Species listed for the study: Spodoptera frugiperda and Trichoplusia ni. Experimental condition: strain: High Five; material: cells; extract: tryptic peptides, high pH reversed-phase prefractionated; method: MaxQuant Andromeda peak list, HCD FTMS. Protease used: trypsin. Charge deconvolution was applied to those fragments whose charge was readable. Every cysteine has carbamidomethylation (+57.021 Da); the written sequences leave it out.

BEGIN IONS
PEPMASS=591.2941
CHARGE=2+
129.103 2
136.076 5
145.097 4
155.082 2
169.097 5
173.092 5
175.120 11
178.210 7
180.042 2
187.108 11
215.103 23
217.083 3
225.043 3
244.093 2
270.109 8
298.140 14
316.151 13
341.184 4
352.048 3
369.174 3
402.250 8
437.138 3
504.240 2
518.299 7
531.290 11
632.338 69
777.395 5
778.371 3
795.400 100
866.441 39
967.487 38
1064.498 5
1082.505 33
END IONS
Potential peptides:
  VDTAYTELNR - high
Modifications: none
Elemental formula: C50H80N14O19
Matched intensity: 89%
Bond coverage: 8 of 9
Protein match: Acyl-CoA dehydrogenase family member 9, mitochondrial (LOC113505582, A0A7E5WTM1)
Residues: 509-518
Organism: Trichoplusia ni
Order not shown by the fragments: L8-N9
Peak identities:
795.400,y6
632.338,y5
866.441,y7
967.487,y8
1082.505,y9
215.103,b2
298.140,b3-H2O
316.151,b3
187.108,a2
175.120,y1
531.290,y4
402.250,y3
777.395,y6-H2O
136.076,immonium Y
1064.498,y9-H2O
173.092,internal TA
145.097,internal TA-CO
369.174,b4-H2O
778.371,y6-NH3
217.083,internal DT
155.082,internal TA-H2O